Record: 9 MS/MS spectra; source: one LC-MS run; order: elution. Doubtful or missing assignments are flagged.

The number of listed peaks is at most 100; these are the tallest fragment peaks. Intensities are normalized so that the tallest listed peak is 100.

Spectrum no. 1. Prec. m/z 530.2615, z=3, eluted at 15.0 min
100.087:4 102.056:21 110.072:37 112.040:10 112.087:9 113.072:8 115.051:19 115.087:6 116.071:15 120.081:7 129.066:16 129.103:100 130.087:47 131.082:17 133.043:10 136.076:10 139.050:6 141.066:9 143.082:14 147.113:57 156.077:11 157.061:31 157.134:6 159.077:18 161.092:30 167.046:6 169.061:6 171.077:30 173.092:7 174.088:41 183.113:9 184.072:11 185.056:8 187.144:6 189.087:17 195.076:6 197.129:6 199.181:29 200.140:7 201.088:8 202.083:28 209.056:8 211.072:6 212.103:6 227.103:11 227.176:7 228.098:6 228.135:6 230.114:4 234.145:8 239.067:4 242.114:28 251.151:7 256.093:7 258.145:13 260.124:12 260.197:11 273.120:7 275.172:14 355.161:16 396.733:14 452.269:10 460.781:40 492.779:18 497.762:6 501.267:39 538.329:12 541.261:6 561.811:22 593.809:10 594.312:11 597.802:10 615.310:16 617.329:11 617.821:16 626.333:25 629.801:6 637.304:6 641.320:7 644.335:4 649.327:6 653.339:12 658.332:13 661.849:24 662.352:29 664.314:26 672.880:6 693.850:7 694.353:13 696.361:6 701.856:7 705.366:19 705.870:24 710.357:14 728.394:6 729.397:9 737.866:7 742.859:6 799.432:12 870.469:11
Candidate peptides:
  NSAESDGM[+15.9949]RRAHIK with an M+1 precursor - 0.85
  another sequence or form - 0.15
Modified residues: oxidation on M8
Chemical formula: C62H106N24O23S
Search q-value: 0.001
Neutral mass: 1587.763 Da (M+1 peak)
Order not shown by the fragments: N1-S2, S5-D6, G7-H12
Peak annotations: [(129.103, "y1-H2O"), (147.113, "y1"), (130.087, "y1-NH3"), (174.088, "a2"), (460.781, "y8-CH4SO(2+)"), (110.072, "imm. H"), (662.352, "y12-CH4SO(2+) isotope"), (202.083, "b2"), (626.333, "y11-CH4SO(2+)"), (661.849, "y12-CH4SO(2+)"), (561.811, "y10-CH4SO(2+)"), (102.056, "imm. E"), (492.779, "y8(2+)"), (658.332, "y11(2+)"), (694.353, "y12(2+) isotope"), (260.197, "y2"), (594.312, "y10(2+) isotope"), (184.072, "b2-H2O"), (593.809, "y10(2+)"), (112.087, "imm. R-NH3"), (185.056, "b2-NH3"), (273.120, "b3"), (256.093, "b3-NH3"), (693.850, "y12(2+)"), (649.327, "y11-H2O(2+)")]

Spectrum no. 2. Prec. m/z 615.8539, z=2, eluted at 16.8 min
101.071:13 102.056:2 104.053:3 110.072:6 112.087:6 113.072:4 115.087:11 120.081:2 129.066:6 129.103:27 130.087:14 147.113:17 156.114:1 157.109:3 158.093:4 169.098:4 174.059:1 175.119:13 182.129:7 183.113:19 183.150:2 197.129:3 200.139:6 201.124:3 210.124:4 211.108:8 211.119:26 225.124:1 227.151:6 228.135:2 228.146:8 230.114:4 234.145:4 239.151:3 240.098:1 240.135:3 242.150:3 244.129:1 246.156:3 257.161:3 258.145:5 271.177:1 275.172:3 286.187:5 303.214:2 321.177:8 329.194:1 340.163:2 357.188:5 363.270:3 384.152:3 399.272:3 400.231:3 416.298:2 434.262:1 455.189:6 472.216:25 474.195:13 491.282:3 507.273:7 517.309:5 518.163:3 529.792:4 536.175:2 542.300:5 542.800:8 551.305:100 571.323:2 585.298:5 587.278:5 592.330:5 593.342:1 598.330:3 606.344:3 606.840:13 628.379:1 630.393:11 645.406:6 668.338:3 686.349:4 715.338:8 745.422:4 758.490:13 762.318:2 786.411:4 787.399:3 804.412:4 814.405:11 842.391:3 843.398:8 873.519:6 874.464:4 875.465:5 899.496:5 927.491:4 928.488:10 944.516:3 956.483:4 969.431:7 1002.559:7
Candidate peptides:
  AREDITQLRK with an M+1 precursor - 0.99
Modified residues: none
Chemical formula: C51H92N18O17
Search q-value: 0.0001
Neutral mass: 1229.693 Da (M+1 peak)
Order not shown by the fragments: A1-R2
Peak annotations: [(129.103, "y1-H2O"), (211.119, "b2-NH3"), (472.216, "b4"), (147.113, "y1"), (130.087, "y1-NH3"), (101.071, "imm. Q"), (606.840, "p-NH3(2+)"), (758.490, "y6"), (814.405, "b7"), (928.488, "b8 isotope"), (542.800, "b9(2+) isotope"), (228.146, "b2"), (1002.559, "y8"), (645.406, "y5"), (873.519, "y7"), (112.087, "imm. R-NH3"), (455.189, "b4-NH3"), (286.187, "y2-NH3"), (585.298, "b5"), (542.300, "b9(2+)"), (899.496, "a8"), (357.188, "b3"), (927.491, "b8"), (686.349, "b6"), (786.411, "a7"), (668.338, "b6-H2O"), (606.344, "p-H2O(2+)"), (399.272, "y3-NH3"), (102.056, "imm. E"), (303.214, "y2"), (571.323, "y9-NH3(2+)"), (416.298, "y3"), (340.163, "b3-NH3"), (628.379, "y5-NH3"), (329.194, "a3")]

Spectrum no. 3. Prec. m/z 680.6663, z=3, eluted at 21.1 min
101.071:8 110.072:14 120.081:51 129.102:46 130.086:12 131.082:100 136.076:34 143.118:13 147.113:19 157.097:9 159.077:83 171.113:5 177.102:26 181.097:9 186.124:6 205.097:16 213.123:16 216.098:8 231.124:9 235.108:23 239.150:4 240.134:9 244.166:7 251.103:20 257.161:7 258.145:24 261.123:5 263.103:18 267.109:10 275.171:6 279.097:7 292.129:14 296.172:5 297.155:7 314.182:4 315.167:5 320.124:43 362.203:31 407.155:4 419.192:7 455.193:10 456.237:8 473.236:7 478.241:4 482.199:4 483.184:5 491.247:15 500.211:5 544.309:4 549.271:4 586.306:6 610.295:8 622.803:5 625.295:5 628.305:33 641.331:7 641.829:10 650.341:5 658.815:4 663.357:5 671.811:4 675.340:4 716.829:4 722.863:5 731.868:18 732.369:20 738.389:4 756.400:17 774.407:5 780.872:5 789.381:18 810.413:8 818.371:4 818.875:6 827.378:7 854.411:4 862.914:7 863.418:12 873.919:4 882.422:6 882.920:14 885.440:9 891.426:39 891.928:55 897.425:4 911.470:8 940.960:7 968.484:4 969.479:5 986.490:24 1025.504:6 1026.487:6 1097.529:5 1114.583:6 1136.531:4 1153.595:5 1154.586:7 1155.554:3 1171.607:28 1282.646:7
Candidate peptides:
  SAVGFDYQGKTEKHESQK with an M+1 precursor - 0.99
Modified residues: none
Chemical formula: C88H135N25O31
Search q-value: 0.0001
Neutral mass: 2038.977 Da (M+1 peak)
Order not shown by the fragments: S1-A2
Peak annotations: [(131.082, "a2"), (159.077, "b2"), (891.928, "y15(2+) isotope"), (120.081, "imm. F"), (129.102, "y1-H2O"), (320.124, "internal GFD"), (891.426, "y15(2+)"), (136.076, "imm. Y"), (628.305, "y5"), (362.203, "y3"), (1171.607, "y10"), (177.102, "internal GF-CO"), (258.145, "b3"), (986.490, "y8"), (235.108, "internal FD-CO"), (732.369, "y12(2+) isotope"), (251.103, "internal DY-CO"), (147.113, "y1"), (731.868, "y12(2+)"), (263.103, "internal FD"), (789.381, "y13(2+)"), (756.400, "y6"), (205.097, "internal GF"), (491.247, "y4"), (882.920, "b16(2+)"), (110.072, "imm. H"), (292.129, "internal YQ"), (143.118, "internal AV-CO"), (130.086, "y1-NH3"), (863.418, "y14(2+) isotope"), (641.829, "y11-NH3(2+)"), (267.109, "internal HE"), (157.097, "internal VG"), (240.134, "b3-H2O"), (885.440, "y7"), (101.071, "imm. Q"), (610.295, "y5-H2O"), (216.098, "internal SQ"), (473.236, "y4-H2O"), (279.097, "internal DY"), (257.161, "y2-H2O"), (940.960, "y16(2+)"), (862.914, "y14(2+)"), (641.331, "y11-H2O(2+)"), (1282.646, "y11-NH3"), (419.192, "internal VGFD"), (1154.586, "y10-NH3"), (297.155, "b4-H2O"), (882.422, "y15-H2O(2+)"), (1114.583, "y9"), (275.171, "y2"), (586.306, "y10(2+)"), (186.124, "internal GK"), (650.341, "y11(2+)"), (171.113, "internal AV"), (1153.595, "y10-H2O"), (722.863, "y12-H2O(2+)"), (315.167, "b4"), (969.479, "y8-H2O isotope"), (483.184, "internal GFDY"), (780.872, "y13-NH3(2+)"), (968.484, "y8-H2O"), (482.199, "internal HESQ"), (314.182, "internal QGK"), (407.155, "internal DYQ"), (1136.531, "b11-H2O"), (738.389, "y6-H2O")]

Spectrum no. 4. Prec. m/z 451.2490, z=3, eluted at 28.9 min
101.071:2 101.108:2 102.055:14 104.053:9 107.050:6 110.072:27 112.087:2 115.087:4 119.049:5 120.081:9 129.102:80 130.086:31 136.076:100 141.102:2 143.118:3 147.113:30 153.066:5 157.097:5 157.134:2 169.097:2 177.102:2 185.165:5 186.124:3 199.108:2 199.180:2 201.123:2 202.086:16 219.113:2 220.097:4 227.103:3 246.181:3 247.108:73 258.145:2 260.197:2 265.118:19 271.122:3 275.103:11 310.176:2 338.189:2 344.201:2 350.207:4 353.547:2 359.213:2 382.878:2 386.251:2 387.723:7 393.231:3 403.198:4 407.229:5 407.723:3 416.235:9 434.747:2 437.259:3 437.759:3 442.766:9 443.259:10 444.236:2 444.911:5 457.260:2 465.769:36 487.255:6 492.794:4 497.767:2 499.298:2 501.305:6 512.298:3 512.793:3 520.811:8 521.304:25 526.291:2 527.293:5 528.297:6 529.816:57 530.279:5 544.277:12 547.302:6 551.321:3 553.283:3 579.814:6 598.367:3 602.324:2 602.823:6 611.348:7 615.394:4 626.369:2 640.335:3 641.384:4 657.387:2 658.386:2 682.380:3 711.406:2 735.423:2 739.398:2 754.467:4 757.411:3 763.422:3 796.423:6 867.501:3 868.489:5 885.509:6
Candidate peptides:
  EYGVMRVRNVK with an M+1 precursor - 0.99
Modified residues: none
Chemical formula: C58H99N19O16S
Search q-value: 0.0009
Neutral mass: 1350.725 Da (M+1 peak)
Order not shown by the fragments: V4-M5, V7-N9
Peak annotations: [(136.076, "imm. Y"), (129.102, "y1-H2O"), (529.816, "y9(2+)"), (130.086, "y1-NH3"), (147.113, "y1"), (521.304, "y9-NH3(2+)"), (265.118, "a2"), (102.055, "a1"), (544.277, "b9-H2O(2+)"), (275.103, "b2-H2O"), (443.259, "y7-NH3(2+)"), (104.053, "imm. M"), (611.348, "y10(2+)"), (501.305, "y8(2+)"), (885.509, "y7-NH3"), (487.255, "b8-H2O(2+)"), (444.911, "p-H2O(3+)"), (157.097, "internal GV"), (754.467, "y6-NH3"), (615.394, "y5"), (492.794, "y8-NH3(2+)"), (553.283, "b9(2+)"), (598.367, "y5-NH3"), (246.181, "y2"), (499.298, "y4-NH3"), (112.087, "imm. R-NH3"), (101.108, "imm. K"), (386.251, "y6(2+)"), (353.547, "y9(3+)"), (444.236, "internal GVMR")]

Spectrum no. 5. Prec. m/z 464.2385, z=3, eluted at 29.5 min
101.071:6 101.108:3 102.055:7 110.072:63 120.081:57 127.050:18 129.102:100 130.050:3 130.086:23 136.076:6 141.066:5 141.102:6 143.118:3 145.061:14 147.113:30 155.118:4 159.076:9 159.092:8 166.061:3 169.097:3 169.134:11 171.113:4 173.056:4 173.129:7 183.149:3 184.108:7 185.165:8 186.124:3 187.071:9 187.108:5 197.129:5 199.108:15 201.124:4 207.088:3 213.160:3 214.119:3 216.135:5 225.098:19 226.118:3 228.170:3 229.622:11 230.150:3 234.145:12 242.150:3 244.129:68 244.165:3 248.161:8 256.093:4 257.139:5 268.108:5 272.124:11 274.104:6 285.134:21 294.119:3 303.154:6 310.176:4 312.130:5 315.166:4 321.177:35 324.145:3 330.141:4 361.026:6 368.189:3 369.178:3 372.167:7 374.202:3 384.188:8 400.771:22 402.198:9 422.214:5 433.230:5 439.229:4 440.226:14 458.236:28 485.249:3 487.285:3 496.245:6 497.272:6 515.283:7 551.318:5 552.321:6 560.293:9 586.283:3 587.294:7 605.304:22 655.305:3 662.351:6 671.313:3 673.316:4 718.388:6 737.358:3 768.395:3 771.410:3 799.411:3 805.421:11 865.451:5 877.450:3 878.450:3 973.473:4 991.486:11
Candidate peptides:
  [+57.0215]-DVKGESLFHSSK - 0.85
  another sequence or form - 0.15
Modified residues: carbamidomethylation on the N-terminus
Chemical formula: C60H95N17O21
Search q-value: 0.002
Neutral mass: 1389.694 Da
Order not shown by the fragments: G4-E5
Peak annotations: [(129.102, "y1-H2O"), (244.129, "a2"), (110.072, "imm. H"), (120.081, "imm. F"), (321.177, "y3"), (147.113, "y1"), (458.236, "y4"), (130.086, "y1-NH3"), (605.304, "y5"), (285.134, "b5-NH3(2+)"), (225.098, "internal HS"), (145.061, "a1"), (440.226, "y4-H2O"), (234.145, "y2"), (805.421, "y7"), (991.486, "y9"), (229.622, "y4(2+)"), (272.124, "b2"), (159.076, "internal GE-CO"), (402.198, "internal KGES"), (187.071, "internal GE"), (560.293, "y10(2+)"), (372.167, "internal FHS"), (587.294, "y5-H2O"), (173.129, "internal SL-CO"), (102.055, "imm. E"), (303.154, "y5(2+)"), (718.388, "y6"), (496.245, "y9(2+)"), (274.104, "internal GES"), (312.130, "internal HSS"), (216.135, "y2-H2O"), (673.316, "b6"), (256.093, "internal GES-H2O"), (315.166, "internal KGE"), (439.229, "b4-H2O"), (201.124, "internal SL"), (973.473, "y9-H2O"), (173.056, "b1"), (586.283, "b5"), (186.124, "internal KG"), (207.088, "internal HS-H2O"), (485.249, "internal SLFH"), (101.108, "imm. K"), (655.305, "b6-H2O"), (768.395, "b7-H2O"), (228.170, "internal VK"), (294.119, "internal HSS-H2O")]

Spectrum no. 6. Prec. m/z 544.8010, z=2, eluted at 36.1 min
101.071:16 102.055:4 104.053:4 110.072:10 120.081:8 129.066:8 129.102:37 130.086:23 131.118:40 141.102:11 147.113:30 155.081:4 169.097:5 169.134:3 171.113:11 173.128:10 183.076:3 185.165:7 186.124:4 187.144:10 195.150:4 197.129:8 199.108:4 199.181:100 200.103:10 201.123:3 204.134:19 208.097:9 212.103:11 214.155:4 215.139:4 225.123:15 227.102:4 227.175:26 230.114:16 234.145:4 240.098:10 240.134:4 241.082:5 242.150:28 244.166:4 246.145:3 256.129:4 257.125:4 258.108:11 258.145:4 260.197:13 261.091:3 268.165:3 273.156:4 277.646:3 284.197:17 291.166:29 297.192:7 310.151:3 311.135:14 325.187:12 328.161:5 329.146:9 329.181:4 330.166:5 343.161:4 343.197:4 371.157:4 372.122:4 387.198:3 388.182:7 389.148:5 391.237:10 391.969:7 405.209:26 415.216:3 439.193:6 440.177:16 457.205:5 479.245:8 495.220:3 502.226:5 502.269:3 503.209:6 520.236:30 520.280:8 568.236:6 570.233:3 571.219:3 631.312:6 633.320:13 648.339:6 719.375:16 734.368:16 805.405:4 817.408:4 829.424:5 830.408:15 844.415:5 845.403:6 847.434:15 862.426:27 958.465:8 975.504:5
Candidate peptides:
  ILGATIDNSK[+57.0215] - 0.35
  another sequence or form - 0.65
Neutral mass: 1087.587 Da
Peak annotations: [(199.181, "a2"), (520.236, "y4"), (291.166, "y2"), (242.150, "internal LGA"), (862.426, "y8"), (227.175, "b2"), (405.209, "y3"), (204.134, "y1"), (284.197, "b3"), (230.114, "internal GAT"), (734.368, "y6"), (633.320, "y5"), (212.103, "internal GAT-H2O"), (388.182, "y3-NH3"), (503.209, "y4-NH3"), (845.403, "y8-NH3"), (844.415, "y8-H2O"), (330.166, "internal TID"), (502.226, "y4-H2O"), (975.504, "y9"), (186.124, "y1-H2O"), (273.156, "y2-H2O"), (805.405, "y7"), (343.197, "internal LGAT"), (343.161, "internal IDN"), (387.198, "y3-H2O")]

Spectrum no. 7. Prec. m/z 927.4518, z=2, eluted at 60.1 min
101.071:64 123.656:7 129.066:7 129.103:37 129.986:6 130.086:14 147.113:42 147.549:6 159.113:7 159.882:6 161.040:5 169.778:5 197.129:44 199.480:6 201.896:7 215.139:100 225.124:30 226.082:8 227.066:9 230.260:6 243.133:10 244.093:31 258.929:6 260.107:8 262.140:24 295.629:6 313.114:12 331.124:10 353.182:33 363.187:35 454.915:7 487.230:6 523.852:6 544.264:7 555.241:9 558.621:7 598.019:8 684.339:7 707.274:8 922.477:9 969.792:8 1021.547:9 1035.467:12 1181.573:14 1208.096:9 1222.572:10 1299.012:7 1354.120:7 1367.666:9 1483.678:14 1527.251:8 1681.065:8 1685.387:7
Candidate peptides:
  EIQDSVC[+57.0215]VQRFQTDK with an M+1 precursor - 0.99
Modified residues: carbamidomethylation on C7
Chemical formula: C77H125N23O28S
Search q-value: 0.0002
Neutral mass: 1852.889 Da (M+1 peak)
Order not shown by the fragments: E1-I2, Q3-D4, S5-V6, Q9-Q12
Peak annotations: [(215.139, "a2"), (101.071, "imm. Q"), (147.113, "y1"), (129.103, "y1-H2O"), (363.187, "y3"), (353.182, "b3-H2O"), (244.093, "internal QD"), (225.124, "b2-H2O"), (262.140, "y2"), (130.086, "y1-NH3"), (1181.573, "y9"), (313.114, "internal QDS-H2O"), (331.124, "internal QDS"), (243.133, "b2"), (922.477, "y7"), (1367.666, "y11"), (555.241, "b5-H2O"), (1021.547, "y8"), (260.107, "internal VC[+57.0215]"), (684.339, "y11(2+)"), (544.264, "internal C[+57.0215]VQR"), (487.230, "internal VC[+57.0215]VQ")]

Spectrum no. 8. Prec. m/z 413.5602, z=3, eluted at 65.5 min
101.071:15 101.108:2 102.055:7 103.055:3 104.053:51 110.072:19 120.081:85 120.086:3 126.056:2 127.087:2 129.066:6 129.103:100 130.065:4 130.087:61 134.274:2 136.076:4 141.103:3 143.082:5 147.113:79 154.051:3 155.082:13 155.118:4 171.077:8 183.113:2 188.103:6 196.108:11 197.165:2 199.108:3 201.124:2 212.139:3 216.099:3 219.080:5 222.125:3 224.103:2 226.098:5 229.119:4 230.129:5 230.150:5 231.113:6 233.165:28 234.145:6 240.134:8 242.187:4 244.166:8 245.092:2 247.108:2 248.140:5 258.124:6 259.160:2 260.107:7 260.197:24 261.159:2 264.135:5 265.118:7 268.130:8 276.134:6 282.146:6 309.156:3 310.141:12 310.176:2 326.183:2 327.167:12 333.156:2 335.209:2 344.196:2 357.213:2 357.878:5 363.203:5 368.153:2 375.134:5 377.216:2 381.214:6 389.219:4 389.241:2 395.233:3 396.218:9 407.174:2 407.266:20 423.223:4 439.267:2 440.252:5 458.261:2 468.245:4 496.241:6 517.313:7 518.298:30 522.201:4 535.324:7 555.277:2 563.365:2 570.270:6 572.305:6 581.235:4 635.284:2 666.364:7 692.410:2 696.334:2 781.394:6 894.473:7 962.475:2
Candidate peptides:
  NTKLDMQFIK with an M+1 precursor - 0.99
Modified residues: none
Chemical formula: C55H92N14O16S
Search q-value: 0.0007
Neutral mass: 1237.659 Da (M+1 peak)
Order not shown by the fragments: N1-T2
Peak annotations: [(129.103, "y1-H2O"), (120.081, "imm. F"), (147.113, "y1"), (130.087, "y1-NH3"), (104.053, "imm. M"), (518.298, "y4-NH3"), (233.165, "internal FI-CO"), (260.197, "y2"), (407.266, "y3"), (101.071, "imm. Q"), (327.167, "b3-NH3"), (894.473, "y7"), (535.324, "y4"), (260.107, "internal MQ"), (666.364, "y5"), (517.313, "y4-H2O"), (276.134, "internal QF"), (781.394, "y6"), (188.103, "a2"), (572.305, "b5"), (230.150, "internal TK"), (375.134, "internal DMQ"), (248.140, "internal QF-CO"), (440.252, "b4-NH3"), (242.187, "y2-H2O"), (522.201, "internal DMQF"), (229.119, "internal LD"), (389.219, "internal QFI"), (212.139, "internal TK-H2O"), (216.099, "b2"), (555.277, "b5-NH3"), (326.183, "b3-H2O"), (101.108, "imm. K"), (407.174, "internal MQF"), (357.213, "internal KLD"), (261.159, "internal FI"), (344.196, "b3"), (201.124, "internal LD-CO"), (439.267, "b4-H2O"), (458.261, "internal TKLD")]

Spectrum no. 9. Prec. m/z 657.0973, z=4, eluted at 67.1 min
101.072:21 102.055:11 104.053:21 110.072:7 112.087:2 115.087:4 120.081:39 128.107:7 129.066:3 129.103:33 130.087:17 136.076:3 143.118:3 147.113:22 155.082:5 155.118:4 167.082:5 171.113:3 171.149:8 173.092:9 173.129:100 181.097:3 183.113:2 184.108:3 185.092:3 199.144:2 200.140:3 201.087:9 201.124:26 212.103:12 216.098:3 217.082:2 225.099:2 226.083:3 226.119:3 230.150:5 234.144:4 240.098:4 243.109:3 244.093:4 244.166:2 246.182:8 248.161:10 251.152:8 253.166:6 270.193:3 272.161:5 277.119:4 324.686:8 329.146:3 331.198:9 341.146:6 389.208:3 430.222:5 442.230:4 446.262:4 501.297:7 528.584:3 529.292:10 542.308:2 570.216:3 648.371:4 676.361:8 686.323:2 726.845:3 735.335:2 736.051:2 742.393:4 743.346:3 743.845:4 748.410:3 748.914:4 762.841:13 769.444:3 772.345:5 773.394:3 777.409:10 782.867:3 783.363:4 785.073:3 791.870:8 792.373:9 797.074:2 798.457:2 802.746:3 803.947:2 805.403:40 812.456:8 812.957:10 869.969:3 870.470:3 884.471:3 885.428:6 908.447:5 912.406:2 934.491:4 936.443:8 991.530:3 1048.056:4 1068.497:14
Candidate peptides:
  TVAEQNLEDTRQQLLAARNSHTK with an M+2 precursor - 0.90
Modified residues: none
Chemical formula: C108H183N37O39
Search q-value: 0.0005
Neutral mass: 2624.360 Da (M+2 peak)
Order not shown by the fragments: T1-V2, E4-Q5, N6-L7, T10-L15, R18-H21
Peak annotations: [(173.129, "a2"), (129.103, "y1-H2O"), (201.124, "b2"), (147.113, "y1"), (101.072, "imm. Q"), (130.087, "y1-NH3"), (102.055, "imm. E"), (248.161, "y2"), (812.957, "y14(2+) isotope"), (812.456, "y14(2+)"), (110.072, "imm. H"), (885.428, "b8"), (272.161, "b3"), (230.150, "y2-H2O"), (1048.056, "y18(2+)"), (934.491, "y16(2+)"), (742.393, "y6"), (329.146, "internal AEQ"), (184.108, "y3-H2O(2+)"), (870.470, "y15(2+) isotope"), (884.471, "y8"), (869.969, "y15(2+)"), (183.113, "b2-H2O"), (803.947, "y14-NH3(2+)"), (112.087, "imm. R-NH3"), (244.166, "a3")]

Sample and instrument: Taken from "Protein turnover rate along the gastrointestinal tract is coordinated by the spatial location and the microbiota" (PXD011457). This sample is of Mus musculus origin. The study measures protein turnover and expression of intestinal epithelial cell proteins in mice by in vivo stable isotope labelling over time. Five intestinal segments are compared, and germ-free mice are compared with conventionally raised mice. Epithelial cells were lysed in boiling SDS buffer, digested with LysC by FASP and fractionated by SAX into pH fractions. Mucus samples were prepared by FASP with guanidinium chloride. Analysis was by nanoLC-MS/MS on a Q Exactive. Sample conditions: fraction: SAX fraction pH 11. These are HCD spectra.